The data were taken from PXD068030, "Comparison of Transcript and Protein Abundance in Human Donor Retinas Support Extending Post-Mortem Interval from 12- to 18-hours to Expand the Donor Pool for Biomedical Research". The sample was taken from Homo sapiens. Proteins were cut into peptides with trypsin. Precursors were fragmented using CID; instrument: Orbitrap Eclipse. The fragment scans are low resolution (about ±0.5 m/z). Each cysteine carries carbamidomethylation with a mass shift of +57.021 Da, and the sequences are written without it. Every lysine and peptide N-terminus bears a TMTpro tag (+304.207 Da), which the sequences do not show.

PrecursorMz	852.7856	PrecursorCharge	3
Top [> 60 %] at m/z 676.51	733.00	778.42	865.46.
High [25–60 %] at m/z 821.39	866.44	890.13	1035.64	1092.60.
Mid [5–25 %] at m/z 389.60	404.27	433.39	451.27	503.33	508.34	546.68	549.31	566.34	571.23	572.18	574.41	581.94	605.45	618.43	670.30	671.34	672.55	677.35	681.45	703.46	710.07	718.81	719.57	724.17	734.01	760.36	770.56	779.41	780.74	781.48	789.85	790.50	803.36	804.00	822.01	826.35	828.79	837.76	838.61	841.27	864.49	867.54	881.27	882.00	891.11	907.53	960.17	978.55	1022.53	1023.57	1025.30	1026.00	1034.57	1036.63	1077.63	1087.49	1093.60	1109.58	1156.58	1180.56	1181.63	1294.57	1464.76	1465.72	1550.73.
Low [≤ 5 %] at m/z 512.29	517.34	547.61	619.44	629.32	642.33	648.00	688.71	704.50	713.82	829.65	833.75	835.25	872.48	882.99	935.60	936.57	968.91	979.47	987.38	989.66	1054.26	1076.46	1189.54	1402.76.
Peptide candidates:
1. VVAEGFDSANGINISPDDK - near certain
PTMs: only the fixed ones
Error: -0.6 ppm
Matched intensity: 53%
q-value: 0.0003
Neutral mass: 2555.335 Da
Peak assignments: b1 404.27 | y1 451.27 | b2 503.33 | y2-17 549.31 | y2 566.34 | b3 574.41 | b9-18(2+) 581.94 | b10(2+) 648.00 | b11(2+) 676.51 | y3 681.45 | b4 703.46 | b4 iso1 704.50 | b12-18(2+) or y11(2+) 724.17 | b12(2+) 733.00 | y4 778.42 | y4 iso1 779.41 | b13(2+) 789.85 | y5 865.46 | y5 iso1 866.44 | b15(2+) 890.13 | b6 907.53 | y6 978.55 | y6 iso1 979.47 | b7 1022.53 | b7 iso1 1023.57 | y7 1092.60 | y7 iso1 1093.60 | b8 1109.58 | b9 1180.56 | b9 iso1 1181.63 | b10 1294.57 | b12 1464.76 | b12 iso1 1465.72